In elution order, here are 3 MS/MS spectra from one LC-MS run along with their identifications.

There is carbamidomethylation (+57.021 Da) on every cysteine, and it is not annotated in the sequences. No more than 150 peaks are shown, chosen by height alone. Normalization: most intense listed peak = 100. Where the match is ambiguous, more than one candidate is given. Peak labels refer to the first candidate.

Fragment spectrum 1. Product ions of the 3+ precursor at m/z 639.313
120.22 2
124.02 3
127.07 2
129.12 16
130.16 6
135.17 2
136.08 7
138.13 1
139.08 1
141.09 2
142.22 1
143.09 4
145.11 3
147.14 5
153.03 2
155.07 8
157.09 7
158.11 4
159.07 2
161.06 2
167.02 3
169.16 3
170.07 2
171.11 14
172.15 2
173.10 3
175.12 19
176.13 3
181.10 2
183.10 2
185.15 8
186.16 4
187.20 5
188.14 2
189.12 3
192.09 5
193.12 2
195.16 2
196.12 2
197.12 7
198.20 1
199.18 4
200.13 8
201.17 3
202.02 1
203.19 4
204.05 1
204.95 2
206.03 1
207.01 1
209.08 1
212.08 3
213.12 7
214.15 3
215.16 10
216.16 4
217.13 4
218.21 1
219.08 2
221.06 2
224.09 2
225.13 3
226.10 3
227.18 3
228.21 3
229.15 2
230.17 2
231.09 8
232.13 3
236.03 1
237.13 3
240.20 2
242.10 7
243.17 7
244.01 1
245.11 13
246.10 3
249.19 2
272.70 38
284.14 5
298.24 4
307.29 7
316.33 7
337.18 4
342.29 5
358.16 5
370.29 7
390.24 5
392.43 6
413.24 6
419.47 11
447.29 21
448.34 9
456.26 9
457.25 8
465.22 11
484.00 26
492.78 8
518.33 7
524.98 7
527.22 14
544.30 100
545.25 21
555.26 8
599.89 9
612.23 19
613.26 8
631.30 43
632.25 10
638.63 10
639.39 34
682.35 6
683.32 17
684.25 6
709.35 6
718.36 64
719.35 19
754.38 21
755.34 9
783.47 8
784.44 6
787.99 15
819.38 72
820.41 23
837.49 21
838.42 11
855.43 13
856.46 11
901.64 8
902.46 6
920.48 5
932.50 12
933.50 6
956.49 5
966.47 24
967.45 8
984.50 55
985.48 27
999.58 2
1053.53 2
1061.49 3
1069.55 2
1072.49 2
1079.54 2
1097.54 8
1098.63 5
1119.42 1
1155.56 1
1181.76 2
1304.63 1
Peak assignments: 175.12 y1 +R, 390.24 y3 +SQ, 447.29 y4 +G, 544.30 y5 +P, 272.70 y5++, 631.30 y6 +S, 718.36 y7 +S, 819.38 y8 +T, 932.50 y9 +I, 1061.49 y10 +E, 1304.63 y13 +AAT, 129.12 b2 +GA, 200.13 b3 +A, 465.22 b6 +AGH, 612.23 b7 +F, 683.32 b8 +A, 754.38 b9 +A, 855.43 b10 +T, 984.50 b11 +E, 492.78 b11++, 1097.54 b12 +I, 599.89 b13++ +T, 157.09 y1-H2O, 527.22 y5-NH3, 419.47 b10-H2O++, 966.47 b11-H2O, 484.00 b11-H2O++, 545.25 y5 iso1, 613.26 b7 iso1, 632.25 y6 iso1, 684.25 b8 iso1, 719.35 y7 iso1, 755.34 b9 iso1, 820.41 y8 iso1, 933.50 y9 iso1, 967.45 b11-H2O iso1, 985.48 b11 iso1, 1098.63 b12 iso1
Peptide: GAAAGHFAATEITSSPGSQR (confidence 0.99)
Mods: none
Calculated mass: 1914.9184 Da
Explained intensity: 60%

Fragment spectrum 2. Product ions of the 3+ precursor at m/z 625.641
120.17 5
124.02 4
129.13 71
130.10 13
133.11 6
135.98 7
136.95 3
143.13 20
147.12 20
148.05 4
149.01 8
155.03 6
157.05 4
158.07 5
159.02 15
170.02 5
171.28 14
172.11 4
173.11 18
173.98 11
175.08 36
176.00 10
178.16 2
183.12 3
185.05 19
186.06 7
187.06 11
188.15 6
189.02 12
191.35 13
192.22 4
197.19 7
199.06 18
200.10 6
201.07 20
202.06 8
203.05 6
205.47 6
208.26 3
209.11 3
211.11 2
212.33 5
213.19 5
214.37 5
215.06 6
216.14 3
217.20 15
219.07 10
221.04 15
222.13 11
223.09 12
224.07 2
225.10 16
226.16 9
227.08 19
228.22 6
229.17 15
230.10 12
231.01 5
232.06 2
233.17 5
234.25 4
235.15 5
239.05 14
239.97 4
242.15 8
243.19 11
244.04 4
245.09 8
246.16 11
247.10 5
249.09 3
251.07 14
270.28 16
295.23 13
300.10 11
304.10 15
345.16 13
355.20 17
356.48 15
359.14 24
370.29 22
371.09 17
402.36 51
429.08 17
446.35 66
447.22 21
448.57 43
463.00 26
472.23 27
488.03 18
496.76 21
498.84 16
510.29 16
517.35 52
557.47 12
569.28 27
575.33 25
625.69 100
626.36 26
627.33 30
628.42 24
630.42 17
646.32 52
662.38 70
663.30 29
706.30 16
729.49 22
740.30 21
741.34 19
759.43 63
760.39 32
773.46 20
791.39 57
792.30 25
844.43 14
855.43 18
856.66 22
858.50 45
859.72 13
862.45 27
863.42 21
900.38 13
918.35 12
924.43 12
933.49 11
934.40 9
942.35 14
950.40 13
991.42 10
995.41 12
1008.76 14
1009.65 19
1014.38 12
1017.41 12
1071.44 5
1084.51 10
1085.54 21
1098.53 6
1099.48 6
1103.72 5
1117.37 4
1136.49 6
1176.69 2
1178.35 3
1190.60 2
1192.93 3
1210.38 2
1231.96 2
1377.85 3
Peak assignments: 175.08 y1 +R, 402.36 y4 +GGI, 517.35 y5 +D, 646.32 y6 +E, 759.43 y7 +L, 858.50 y8 +V, 918.35 b9, 1017.41 b10 +V, 157.05 y1-H2O, 158.07 y1-NH3, 900.38 b9-H2O, 1098.53 b11-H2O, 173.11 b3++ or y3++, 345.16 b3 or y3, 760.39 y7 iso1
Peptide: TKDADGNDTVVLEDGGIR (confidence 0.99)
Mods: none
Calculated mass: 1873.9017 Da
Explained intensity: 18%
Protein match: Acyl-CoA dehydrogenase (MSMEG_5199, A0R2Q7)
Organism: Mycolicibacterium smegmatis

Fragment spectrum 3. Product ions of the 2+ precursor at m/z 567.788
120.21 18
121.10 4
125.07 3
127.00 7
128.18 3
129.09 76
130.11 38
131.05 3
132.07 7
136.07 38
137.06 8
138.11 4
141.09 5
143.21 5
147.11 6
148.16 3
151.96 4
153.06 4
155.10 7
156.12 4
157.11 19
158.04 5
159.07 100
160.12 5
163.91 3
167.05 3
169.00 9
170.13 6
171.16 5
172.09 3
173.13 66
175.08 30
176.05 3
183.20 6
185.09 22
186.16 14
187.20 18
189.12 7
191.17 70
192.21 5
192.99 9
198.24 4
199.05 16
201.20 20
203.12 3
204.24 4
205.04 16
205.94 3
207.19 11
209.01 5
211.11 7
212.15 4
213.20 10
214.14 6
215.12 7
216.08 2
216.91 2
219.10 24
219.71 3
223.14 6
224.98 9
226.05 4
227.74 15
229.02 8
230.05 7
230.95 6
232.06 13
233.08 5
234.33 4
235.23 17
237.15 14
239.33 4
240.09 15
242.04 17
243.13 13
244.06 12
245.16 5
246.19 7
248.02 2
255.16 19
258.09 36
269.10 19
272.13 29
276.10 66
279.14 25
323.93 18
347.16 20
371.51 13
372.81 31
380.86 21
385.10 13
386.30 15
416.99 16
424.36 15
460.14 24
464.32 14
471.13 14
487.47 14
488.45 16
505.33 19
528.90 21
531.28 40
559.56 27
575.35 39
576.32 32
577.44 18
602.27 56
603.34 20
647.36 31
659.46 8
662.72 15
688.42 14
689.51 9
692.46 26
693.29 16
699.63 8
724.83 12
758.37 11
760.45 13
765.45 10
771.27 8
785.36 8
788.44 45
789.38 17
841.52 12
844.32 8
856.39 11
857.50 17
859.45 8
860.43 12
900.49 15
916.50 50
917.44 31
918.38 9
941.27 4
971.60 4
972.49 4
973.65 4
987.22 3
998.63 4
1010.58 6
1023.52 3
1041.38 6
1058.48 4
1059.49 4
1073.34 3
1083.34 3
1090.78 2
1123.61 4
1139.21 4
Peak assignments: 175.08 y1 +R, 272.13 y2 +P, 460.14 y4 +TS, 531.28 y5 +A, 602.27 y6 +A, 788.44 y7 +W, 859.45 y8 +A, 916.50 y9 +G, 219.10 b2 +AF, 276.10 b3 +G, 347.16 b4 +A, 157.11 y1-H2O, 255.16 y2-NH3, 258.09 b3-H2O, 758.37 b8-H2O, 191.17 a2, 248.02 a3, 159.07 imm. W, 603.34 y6 iso1, 789.38 y7 iso1, 917.44 y9 iso1
Peptide: AFGAWAATSPR (confidence 0.99)
Mods: none
Calculated mass: 1133.5618 Da
Explained intensity: 33%
Protein match: Succinic semialdehyde dehydrogenase (MSMEG_0582, A0QQ05)
Organism: Mycolicibacterium smegmatis

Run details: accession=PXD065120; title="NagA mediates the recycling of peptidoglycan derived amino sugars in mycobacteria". This one is from Mycolicibacterium smegmatis. Sample details: material: whole cells; medium: Middlebrook 7H9; time: mid-exponential phase (OD600 0.8); genotype: nagA deletion mutant. Proteins were subjected to digestion with trypsin. Which instrument? Orbitrap Fusion. Fragment m/z values are accurate only to about 0.5.